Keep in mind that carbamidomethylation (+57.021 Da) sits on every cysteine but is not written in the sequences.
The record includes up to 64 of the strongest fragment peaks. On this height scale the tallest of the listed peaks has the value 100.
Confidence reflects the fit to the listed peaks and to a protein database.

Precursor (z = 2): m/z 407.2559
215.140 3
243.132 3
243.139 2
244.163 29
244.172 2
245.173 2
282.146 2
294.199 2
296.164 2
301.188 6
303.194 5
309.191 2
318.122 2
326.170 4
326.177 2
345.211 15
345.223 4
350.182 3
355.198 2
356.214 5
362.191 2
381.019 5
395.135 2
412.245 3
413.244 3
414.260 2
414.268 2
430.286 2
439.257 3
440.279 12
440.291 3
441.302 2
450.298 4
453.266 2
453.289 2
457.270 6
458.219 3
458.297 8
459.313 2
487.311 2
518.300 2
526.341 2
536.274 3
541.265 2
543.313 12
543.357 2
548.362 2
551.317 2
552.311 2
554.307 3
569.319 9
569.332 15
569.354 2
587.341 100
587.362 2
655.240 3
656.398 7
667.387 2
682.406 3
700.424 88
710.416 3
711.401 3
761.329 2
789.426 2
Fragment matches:
244.163 → y2
345.211 → y3
458.297 → y4
587.341 → y5
700.424 → y6
356.214 → b3
440.291 → y4-H2O
569.332 → y5-H2O
682.406 → y6-H2O
215.140 → int LT
243.132 → int IE
Candidate sequences:
1. IIELTPK [near certain]
Elemental formula: C38H68N8O11 | Calculated monoisotopic mass: 812.5008 Da | Precursor error: -4.3 ppm | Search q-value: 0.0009 | Source protein: Probable ATP-binding protein YbiT (D1631_01175, A0A3M7LGC0) | Position in protein: 507-513 | Species: Chryseobacterium nematophagum | Measured neutral mass: 812.497 Da

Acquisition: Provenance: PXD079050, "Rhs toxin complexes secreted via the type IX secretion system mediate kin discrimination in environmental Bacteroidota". Species of origin: Chryseobacterium nematophagum. Sample conditions: material: culture supernatant (secreted proteins); time: overnight culture; extract: TCA precipitation. The peptides result from digestion with trypsin. The data come from timsTOF HT.